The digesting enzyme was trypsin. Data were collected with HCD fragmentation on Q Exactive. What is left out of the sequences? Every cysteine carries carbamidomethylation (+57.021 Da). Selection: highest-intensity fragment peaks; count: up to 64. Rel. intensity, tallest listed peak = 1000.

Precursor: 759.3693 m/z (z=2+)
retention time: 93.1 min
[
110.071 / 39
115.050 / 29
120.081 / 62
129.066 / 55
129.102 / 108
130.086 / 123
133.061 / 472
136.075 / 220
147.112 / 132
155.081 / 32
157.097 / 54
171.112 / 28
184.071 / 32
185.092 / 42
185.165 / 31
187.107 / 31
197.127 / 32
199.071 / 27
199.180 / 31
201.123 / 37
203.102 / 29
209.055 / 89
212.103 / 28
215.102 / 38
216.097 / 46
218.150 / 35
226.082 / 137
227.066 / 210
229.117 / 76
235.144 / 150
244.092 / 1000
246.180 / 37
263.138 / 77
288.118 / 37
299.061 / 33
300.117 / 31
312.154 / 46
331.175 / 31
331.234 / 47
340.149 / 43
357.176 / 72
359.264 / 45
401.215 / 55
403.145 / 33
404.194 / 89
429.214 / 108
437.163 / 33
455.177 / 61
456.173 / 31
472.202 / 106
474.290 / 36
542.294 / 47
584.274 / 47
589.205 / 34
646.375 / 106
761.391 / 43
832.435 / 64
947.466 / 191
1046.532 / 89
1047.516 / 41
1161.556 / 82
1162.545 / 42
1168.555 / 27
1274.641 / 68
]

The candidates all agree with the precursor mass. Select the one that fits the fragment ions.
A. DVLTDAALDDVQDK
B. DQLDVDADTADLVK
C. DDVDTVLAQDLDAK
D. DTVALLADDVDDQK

Answer: B

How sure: high, 99%
Labelled peaks: y1-H2O 129.102 | y1-NH3 130.086 | y1 147.112 | int DV-CO 187.107 | int LD-CO 201.123 | int DV 215.102 | a2 216.097 | b2-H2O 226.082 | b2-NH3 227.066 | int LD 229.117 | b2 244.092 | y2 246.180 | int ADT 288.118 | b3-NH3 340.149 | b3 357.176 | y3 359.264 | int DADT 403.145 | b4-NH3 455.177 | b4 472.202 | y4 474.290 | y6 646.375 | y8 832.435 | y9 947.466 | y10 1046.532 | y11 1161.556 | y12 1274.641